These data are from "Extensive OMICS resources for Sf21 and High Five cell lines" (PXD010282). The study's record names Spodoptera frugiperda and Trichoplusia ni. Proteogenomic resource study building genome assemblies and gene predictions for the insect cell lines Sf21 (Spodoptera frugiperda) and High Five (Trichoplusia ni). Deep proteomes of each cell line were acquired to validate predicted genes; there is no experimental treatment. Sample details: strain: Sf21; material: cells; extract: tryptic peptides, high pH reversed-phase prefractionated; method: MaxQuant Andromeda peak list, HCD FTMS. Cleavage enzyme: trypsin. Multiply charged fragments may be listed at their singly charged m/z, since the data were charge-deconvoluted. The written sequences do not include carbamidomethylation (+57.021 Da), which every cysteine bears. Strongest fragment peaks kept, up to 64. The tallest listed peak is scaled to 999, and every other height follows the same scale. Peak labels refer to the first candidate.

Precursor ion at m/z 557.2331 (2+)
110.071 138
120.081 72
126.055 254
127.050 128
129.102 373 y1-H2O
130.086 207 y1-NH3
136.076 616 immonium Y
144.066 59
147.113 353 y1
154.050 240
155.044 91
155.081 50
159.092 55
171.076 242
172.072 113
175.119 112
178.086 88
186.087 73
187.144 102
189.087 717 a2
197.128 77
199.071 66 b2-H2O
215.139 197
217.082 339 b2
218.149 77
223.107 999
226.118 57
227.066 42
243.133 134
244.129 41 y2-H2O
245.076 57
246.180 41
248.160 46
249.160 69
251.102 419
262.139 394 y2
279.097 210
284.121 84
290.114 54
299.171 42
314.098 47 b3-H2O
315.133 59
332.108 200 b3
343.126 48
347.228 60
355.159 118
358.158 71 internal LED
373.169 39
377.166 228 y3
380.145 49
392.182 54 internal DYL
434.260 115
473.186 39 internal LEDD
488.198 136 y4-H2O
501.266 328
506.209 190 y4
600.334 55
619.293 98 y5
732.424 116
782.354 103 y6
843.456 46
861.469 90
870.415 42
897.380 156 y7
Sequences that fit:
  SEDYLEDDK: 0.99
PTMs: none
Molecular formula: C46H68N10O22
Explained intensity: 44%
Cleavages seen: 7 of 8
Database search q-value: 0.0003
Protein match: Uncharacterized protein LOC118263676 isoform X1 (LOC118263676, A0A9R0CWN1)
Residues: 117-125
Precursor neutral mass: 1112.452 Da
Order not fixed by the main ion series: S1-E2